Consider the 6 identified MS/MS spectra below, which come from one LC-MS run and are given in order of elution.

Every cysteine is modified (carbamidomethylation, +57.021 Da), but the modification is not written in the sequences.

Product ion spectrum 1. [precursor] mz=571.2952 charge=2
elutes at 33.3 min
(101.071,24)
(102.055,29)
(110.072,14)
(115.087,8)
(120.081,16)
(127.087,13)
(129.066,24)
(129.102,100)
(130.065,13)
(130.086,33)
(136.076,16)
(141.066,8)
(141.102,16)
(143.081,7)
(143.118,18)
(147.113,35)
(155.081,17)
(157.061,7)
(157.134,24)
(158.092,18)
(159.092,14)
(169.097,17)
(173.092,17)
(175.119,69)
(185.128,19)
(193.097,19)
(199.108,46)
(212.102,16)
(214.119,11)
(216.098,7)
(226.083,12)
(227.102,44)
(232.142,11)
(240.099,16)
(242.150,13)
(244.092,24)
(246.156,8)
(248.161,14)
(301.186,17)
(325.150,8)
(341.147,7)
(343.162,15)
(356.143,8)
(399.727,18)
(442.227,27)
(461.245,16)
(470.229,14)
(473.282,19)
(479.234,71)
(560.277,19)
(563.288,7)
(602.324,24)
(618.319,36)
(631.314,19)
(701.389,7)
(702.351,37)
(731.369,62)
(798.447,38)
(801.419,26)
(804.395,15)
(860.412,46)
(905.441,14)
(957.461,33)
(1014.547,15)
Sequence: LAPEEEAVQR [near certain]
Precursor error: -1.4 ppm
Protein: Uncharacterized protein (D9Q98_007361, A0A9D4TLA5)
Fragment ions:
101.071 imm Q
102.055 imm E
157.134 a2
158.092 y1-17
175.119 y1
185.128 b2
356.143 PEE internal
470.229 y8-18^2
473.282 y4
479.234 y8^2
602.324 y5
731.369 y6
860.412 y7
957.461 y8

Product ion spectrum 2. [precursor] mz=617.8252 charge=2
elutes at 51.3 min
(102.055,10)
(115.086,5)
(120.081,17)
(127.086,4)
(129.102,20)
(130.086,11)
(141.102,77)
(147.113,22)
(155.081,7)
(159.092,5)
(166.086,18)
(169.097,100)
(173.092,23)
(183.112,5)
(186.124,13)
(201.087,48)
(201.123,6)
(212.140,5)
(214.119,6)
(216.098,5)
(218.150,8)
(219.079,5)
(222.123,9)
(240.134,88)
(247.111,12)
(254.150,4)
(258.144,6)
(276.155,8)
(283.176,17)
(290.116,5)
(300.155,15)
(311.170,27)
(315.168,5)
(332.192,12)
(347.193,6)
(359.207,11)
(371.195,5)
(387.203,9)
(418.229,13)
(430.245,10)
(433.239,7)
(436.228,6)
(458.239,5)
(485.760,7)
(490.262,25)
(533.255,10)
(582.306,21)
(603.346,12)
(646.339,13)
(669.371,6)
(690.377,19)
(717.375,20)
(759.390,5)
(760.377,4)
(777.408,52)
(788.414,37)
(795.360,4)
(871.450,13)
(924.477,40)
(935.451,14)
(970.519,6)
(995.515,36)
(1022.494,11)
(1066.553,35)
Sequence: APAAFSSLGTNAK [near certain]
Precursor error: +0.4 ppm
Protein: Uncharacterized protein (D9Q98_002867, A0A9D4TUC4)
Fragment ions:
120.081 imm F
129.102 y1-18
130.086 y1-17
141.102 a2
147.113 y1
169.097 b2
201.123 y2-17
212.140 a3
216.098 TN internal
218.150 y2
222.123 b3-18
240.134 b3
258.144 SLG internal
283.176 a4
311.170 b4
315.168 y3-17
332.192 y3
387.203 PAAF internal
430.245 a5
433.239 y4
458.239 b5
490.262 y5
582.306 y12^2
603.346 y6
690.377 y7
760.377 y8-17
777.408 y8
924.477 y9
995.515 y10
1066.553 y11

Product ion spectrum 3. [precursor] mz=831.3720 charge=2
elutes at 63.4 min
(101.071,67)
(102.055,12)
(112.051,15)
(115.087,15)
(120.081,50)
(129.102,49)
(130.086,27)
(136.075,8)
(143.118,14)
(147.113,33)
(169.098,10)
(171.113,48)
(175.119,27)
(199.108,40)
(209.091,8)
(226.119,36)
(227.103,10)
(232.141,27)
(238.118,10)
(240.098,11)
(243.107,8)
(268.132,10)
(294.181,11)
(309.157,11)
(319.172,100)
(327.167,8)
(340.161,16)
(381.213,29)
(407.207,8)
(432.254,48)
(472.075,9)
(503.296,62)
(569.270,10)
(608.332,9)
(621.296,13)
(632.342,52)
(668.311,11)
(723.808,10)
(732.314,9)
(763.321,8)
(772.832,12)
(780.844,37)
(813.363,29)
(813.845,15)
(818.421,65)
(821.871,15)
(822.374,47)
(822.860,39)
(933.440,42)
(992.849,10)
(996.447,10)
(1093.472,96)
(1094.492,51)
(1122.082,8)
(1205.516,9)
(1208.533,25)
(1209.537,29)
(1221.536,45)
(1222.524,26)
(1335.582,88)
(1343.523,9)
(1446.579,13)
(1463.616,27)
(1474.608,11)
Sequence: TPQNQCDWEAISGR [near certain]
Precursor error: +1.9 ppm
Protein: Uncharacterized protein (D9Q98_001950, A0A9D4TWP5)
Fragment ions:
101.071 imm Q
102.055 imm E
171.113 a2
175.119 y1
199.108 b2
226.119 PQ internal
232.141 y2
243.107 QN internal
309.157 b3-18
319.172 y3
327.167 b3
340.161 PQN internal
432.254 y4
503.296 y5
569.270 b5
632.342 y6
723.808 y12-17^2
732.314 y12^2
780.844 y13^2
818.421 y7
822.374 precursor-18^2
822.860 precursor-17^2
933.440 y8
1093.472 y9
1221.536 y10
1335.582 y11
1463.616 y12

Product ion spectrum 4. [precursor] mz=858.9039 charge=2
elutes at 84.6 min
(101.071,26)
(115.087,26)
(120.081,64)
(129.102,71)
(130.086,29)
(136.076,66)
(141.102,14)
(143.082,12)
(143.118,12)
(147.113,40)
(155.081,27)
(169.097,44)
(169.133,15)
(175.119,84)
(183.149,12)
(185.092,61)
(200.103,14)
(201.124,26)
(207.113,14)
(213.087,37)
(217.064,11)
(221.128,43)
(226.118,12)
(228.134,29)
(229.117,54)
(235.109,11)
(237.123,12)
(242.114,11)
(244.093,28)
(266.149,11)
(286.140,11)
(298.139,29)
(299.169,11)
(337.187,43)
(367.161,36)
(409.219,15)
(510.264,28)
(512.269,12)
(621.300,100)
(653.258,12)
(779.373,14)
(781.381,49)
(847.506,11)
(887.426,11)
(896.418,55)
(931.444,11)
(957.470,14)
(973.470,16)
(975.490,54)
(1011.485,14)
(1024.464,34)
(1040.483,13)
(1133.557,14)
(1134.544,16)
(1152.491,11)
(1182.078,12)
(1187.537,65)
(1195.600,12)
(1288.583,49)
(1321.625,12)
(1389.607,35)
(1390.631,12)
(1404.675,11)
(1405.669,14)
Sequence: LDVTTYQDAAEYTAR [near certain]
Precursor error: -4.1 ppm
Protein: NmrA-like domain-containing protein (D9Q98_005629, A0A9D4TMB8)
Fragment ions:
101.071 imm Q
136.076 imm Y
175.119 y1
201.124 a2
229.117 b2
510.264 y4
512.269 b5-18
621.300 y5-18
781.381 y7
896.418 y8
1024.464 y9
1187.537 y10
1288.583 y11
1389.607 y12

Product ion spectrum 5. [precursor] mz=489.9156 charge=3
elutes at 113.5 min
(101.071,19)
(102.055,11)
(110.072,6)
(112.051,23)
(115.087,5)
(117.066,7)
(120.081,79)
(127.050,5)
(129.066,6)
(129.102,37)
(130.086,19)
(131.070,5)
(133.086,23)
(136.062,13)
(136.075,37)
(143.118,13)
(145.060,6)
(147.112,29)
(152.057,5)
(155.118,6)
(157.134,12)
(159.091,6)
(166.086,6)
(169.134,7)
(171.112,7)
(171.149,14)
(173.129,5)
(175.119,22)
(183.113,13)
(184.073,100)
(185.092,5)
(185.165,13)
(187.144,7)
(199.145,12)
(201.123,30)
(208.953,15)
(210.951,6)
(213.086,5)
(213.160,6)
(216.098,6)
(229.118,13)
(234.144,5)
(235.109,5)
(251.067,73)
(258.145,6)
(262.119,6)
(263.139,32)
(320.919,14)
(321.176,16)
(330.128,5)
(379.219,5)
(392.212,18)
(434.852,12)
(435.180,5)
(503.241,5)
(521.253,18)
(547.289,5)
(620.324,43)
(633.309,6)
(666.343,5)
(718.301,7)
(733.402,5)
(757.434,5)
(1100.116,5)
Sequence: GSDLFNTLVEASSK [near certain]
Precursor error: -0.2 ppm
Protein: Protein disulfide-isomerase (D9Q98_003710, A0A9D4YZ20)
Fragment ions:
102.055 imm E
117.066 a2
120.081 imm F
127.050 b2-18
129.102 y1-18
130.086 y1-17
145.060 b2
147.112 y1
234.144 y2
321.176 y3
392.212 y4
503.241 y5-18
521.253 y5
620.324 y6
718.301 b7-17
733.402 y7

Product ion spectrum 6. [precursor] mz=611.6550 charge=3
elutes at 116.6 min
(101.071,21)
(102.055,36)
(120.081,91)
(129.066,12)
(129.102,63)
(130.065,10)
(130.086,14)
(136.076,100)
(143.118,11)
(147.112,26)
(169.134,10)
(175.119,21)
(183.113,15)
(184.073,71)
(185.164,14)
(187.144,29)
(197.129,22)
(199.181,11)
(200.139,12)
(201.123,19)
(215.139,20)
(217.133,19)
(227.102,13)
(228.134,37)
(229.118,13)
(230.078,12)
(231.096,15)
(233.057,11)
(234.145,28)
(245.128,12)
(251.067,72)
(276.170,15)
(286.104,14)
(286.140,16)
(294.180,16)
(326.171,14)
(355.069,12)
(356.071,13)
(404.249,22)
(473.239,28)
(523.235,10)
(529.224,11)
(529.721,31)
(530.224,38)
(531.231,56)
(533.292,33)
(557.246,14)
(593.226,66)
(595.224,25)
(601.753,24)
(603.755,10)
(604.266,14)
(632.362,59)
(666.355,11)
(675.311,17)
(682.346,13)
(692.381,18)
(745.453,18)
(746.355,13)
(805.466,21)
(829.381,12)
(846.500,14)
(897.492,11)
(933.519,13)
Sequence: AGVLTEEEASTIVEGLSK [near certain]
Precursor error: +0.9 ppm
Protein: argininosuccinate lyase (D9Q98_010468, A0A9D4TS90)
Fragment ions:
101.071 a2
102.055 imm E
129.066 b2
129.102 y1-18
130.086 y1-17
147.112 y1
200.139 a3
228.134 b3
234.145 y2
286.140 VEG internal
404.249 y4
533.292 y5
632.362 y6
682.346 b7-18
745.453 y7
846.500 y8
933.519 y9

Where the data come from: The specimen is from Chlorella vulgaris. Sample conditions: material: whole cells; treatment: spark discharge; extract: pellet; time: directly processed. Enzyme used for proteolysis: trypsin. For these measurements the instrument was Q Exactive and fragmentation was done by HCD.